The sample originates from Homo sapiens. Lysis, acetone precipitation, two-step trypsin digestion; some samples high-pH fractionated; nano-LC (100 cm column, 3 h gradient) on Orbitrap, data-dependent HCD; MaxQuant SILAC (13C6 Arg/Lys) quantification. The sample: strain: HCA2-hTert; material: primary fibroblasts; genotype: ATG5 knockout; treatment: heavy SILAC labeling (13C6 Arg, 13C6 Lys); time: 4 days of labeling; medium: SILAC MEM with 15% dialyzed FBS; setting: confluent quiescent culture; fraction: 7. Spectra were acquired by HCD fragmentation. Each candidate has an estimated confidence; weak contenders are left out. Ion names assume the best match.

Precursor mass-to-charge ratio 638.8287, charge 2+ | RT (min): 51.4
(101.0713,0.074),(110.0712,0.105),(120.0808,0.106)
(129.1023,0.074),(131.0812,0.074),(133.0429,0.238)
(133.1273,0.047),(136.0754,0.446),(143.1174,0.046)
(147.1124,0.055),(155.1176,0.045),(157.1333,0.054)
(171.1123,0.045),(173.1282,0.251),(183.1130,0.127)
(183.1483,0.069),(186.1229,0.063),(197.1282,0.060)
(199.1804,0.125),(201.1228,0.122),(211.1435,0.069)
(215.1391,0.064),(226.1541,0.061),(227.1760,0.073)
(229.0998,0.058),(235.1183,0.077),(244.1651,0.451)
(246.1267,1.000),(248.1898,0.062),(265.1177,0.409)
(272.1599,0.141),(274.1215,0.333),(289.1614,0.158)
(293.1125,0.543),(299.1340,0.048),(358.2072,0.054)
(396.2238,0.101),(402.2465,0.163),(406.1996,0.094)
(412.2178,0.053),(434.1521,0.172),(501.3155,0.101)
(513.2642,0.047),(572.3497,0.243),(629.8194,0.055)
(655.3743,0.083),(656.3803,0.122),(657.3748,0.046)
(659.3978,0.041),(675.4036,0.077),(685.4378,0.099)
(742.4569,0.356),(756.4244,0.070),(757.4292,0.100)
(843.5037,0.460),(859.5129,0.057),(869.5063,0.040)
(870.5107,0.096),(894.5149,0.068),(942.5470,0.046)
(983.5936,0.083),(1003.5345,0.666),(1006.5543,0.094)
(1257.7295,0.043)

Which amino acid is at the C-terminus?
It is arginine (R).

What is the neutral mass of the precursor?
(m/z − 1.00728) × 2 = 1275.643 Da.

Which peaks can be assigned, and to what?
y(3) 289.1614
y(4) 402.2465
y(5) 501.3155
y(6) 572.3497
y(7) 685.4378
y(8) 742.4569
y(9) 843.5037
y(10) 1003.5345
b(2) 274.1215
b(3) 434.1521
a(1) 133.0429
a(2) 246.1267
parent-H2O^2 629.8194
internal-GL-CO 143.1174
internal-GL 171.1123
internal-TGL 272.1599

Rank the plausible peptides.
C(cam)LC(cam)TGLAVIGGR (99%)

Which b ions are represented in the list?
b2 and b3.

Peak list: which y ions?
y3, y4, y5, y6, y7, y8, y9 and y10.